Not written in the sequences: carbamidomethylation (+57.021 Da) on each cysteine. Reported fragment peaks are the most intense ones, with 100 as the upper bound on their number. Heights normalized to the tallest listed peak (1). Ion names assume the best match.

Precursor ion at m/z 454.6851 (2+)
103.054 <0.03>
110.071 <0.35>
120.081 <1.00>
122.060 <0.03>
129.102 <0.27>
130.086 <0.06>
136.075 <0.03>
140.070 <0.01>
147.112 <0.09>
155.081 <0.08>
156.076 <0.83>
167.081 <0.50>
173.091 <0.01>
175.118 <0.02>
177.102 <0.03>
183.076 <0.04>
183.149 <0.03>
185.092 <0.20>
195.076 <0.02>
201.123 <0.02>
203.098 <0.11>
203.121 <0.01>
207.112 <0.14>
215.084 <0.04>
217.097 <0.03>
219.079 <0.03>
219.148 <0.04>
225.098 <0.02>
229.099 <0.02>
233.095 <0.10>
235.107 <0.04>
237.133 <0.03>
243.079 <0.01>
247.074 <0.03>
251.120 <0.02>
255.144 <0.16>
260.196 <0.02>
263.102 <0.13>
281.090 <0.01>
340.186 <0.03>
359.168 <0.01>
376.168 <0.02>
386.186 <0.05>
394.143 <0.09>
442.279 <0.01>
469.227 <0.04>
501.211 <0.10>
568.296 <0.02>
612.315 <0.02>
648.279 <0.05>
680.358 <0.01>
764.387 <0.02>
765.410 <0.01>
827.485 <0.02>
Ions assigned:
156.076: y(1) +H
255.144: y(2) +V
386.186: y(3) +M
501.211: y(4) +D
648.279: y(5) +F
237.133: y(2)-18
243.079: b(2)-18
233.095: a(2)
219.079: int DM-28
235.107: int FD-28
247.074: int DM
263.102: int FD
394.143: int MFD
110.071: imm(H)
120.081: imm(F)
Proposed sequence: EMFDMVH (98%)
PTMs: none
Chemical formula: C39H57N9O12S2
Monoisotopic mass: 907.3568 Da
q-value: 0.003
Order taken from the database: E1-M2

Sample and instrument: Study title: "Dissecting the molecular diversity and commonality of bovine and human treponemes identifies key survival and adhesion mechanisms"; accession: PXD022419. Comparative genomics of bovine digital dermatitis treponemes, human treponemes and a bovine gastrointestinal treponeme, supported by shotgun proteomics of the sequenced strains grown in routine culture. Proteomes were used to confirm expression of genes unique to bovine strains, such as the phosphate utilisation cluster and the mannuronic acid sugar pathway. The sample: material: cell pellet. For digestion, trypsin was used. Acquisition was done on Q Exactive.